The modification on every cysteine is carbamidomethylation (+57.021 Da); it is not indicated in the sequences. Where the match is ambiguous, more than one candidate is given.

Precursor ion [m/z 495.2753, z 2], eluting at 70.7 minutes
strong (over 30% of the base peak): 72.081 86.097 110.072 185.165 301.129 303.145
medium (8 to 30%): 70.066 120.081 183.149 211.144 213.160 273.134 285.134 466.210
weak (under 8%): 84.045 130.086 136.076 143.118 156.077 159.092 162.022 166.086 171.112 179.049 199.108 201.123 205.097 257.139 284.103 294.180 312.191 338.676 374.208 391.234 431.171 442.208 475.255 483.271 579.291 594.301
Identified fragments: {"166.086": "y1+", "303.145": "y2+", "466.210": "y3+", "579.291": "y4+", "338.676": "y5++", "213.160": "b2+", "285.134": "y2-H2O+", "185.165": "a2+", "171.112": "int(TP-CO)", "183.149": "int(PI-CO)", "199.108": "int(TP)", "211.144": "int(PI)", "273.134": "int(YH-CO)", "294.180": "int(ITP-H2O)", "301.129": "int(YH)", "312.191": "int(ITP)", "374.208": "int(PIY)", "475.255": "int(TPIY)", "70.066": "immonium P", "72.081": "immonium V", "86.097": "immonium L/I", "110.072": "immonium H", "120.081": "immonium F", "136.076": "immonium Y"}
Best hit: VITPIYHF
Confidence in the match: high
Mods: none
Elemental formula: C50H72N10O11
Calculated monoisotopic mass: 988.5382 Da
Bond coverage: 6 of 7
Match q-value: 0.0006
Protein: 1,3-beta-glucan synthase component FKS1 (FKS1, P38631)
Position in protein: 357-364
Organism: Saccharomyces cerevisiae
Observed mass: 988.536 Da
Stretches of unproven order: V1-I2

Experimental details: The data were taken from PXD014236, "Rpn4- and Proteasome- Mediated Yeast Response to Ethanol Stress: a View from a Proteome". The material is from Saccharomyces cerevisiae. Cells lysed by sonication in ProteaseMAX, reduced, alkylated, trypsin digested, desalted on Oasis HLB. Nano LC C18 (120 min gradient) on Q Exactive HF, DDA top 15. Sample details: medium: YPD. Digestion of the proteins employed trypsin. Source instrument: Q Exactive HF.